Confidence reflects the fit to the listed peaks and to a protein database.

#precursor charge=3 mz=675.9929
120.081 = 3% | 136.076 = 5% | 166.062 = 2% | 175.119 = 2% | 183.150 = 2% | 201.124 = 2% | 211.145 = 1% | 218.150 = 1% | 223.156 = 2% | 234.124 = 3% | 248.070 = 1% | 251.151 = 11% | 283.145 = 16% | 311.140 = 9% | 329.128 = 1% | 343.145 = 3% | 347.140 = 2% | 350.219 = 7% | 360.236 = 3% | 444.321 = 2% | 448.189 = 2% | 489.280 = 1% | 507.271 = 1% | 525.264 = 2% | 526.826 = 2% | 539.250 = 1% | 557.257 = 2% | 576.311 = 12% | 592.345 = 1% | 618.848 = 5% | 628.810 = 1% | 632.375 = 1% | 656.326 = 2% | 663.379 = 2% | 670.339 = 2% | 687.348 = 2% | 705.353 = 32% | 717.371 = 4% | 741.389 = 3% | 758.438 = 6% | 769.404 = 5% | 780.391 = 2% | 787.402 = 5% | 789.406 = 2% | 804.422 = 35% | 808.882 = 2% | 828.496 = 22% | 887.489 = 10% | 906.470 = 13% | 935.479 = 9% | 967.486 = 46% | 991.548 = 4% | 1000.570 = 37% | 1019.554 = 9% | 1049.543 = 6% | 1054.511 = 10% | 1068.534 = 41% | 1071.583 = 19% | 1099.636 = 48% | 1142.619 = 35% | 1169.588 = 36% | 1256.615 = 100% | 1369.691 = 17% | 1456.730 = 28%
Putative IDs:
* FYVC[+57.0215]SISTTYVESEGKR (99%)
Modified residues: carbamidomethylation on C4
Observed mass: 2024.957 Da
Order taken from the database: F1-Y2, G15-K16
Assignments:
175.119	y1 +R
360.236	y3 +GK
489.280	y4 +E
576.311	y5 +S
705.353	y6 +E
804.422	y7 +V
967.486	y8 +Y
1068.534	y9 +T
1169.588	y10 +T
1256.615	y11 +S
628.810	y11 2+
1369.691	y12 +I
1456.730	y13 +S
808.882	y14 2+ +C[+57.0215]
311.140	b2 +FY
687.348	y6-H2O
787.402	y7-NH3
283.145	a2
201.124	int. SI
248.070	int. C[+57.0215]S
329.128	int. VC[+57.0215]S-H2O
347.140	int. VC[+57.0215]S
448.189	int. C[+57.0215]SIS
120.081	immonium F
136.076	immonium Y
Another precursor seems to contribute: IHVLEAQDLIAK, 2+, precursor 675.40. Ions: y2 218.150, b2 251.151, b3 350.219, y4 444.321, b5 592.345, b6 663.379, y7 758.438, y8 887.489, b8 906.470, y9 1000.570, b9 1019.554, y10 1099.636

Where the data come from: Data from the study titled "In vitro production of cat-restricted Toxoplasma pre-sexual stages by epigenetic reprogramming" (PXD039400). Species in the dataset: Homo sapiens and Toxoplasma gondii RH. Experimental condition: strain: RH AP2XII-1 mAID / AP2XI-2 mAID; material: infected human foreskin fibroblast cells; genotype: AP2XII-1 and AP2XI-2 conditional double knockdown (auxin-inducible degron); treatment: indole-3-acetic acid (AP2 depletion); time: 48 h; medium: DMEM with 10% fetal bovine serum. Proteolytic enzyme: trypsin. Which instrument? Q Exactive HF.